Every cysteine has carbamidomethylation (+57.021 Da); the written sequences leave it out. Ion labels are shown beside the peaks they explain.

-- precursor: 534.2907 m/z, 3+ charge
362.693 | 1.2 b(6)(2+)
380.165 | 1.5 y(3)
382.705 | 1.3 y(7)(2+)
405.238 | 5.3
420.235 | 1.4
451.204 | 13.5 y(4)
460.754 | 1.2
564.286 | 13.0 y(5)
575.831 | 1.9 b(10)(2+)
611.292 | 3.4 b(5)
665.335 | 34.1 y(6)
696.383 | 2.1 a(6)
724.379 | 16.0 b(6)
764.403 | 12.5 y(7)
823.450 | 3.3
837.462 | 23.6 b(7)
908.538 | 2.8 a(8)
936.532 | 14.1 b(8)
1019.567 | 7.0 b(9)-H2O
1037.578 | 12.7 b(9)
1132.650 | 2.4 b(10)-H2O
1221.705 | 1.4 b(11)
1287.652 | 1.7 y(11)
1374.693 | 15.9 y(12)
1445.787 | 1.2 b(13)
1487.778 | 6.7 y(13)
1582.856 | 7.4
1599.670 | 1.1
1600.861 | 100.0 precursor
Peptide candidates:
  LLSHCLLVTLASHH, near certain, 99%
Calculated monoisotopic mass: 1599.8555 Da
Matched intensity: 94%
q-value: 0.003
Peptide ends: one end was not made by the enzyme
Order not fixed by the main ion series: H4-C5, S12-H13

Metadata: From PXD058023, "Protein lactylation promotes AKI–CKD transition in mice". The biological material was derived from Mus musculus. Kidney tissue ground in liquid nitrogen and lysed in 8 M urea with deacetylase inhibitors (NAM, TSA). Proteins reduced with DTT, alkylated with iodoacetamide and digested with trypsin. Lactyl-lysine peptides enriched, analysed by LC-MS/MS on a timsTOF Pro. Sample conditions: material: kidney. The enzyme used for digestion was trypsin. These spectra were measured on timsTOF Pro. Fragment peaks have been charge-reduced to 1+ wherever their charge could be determined.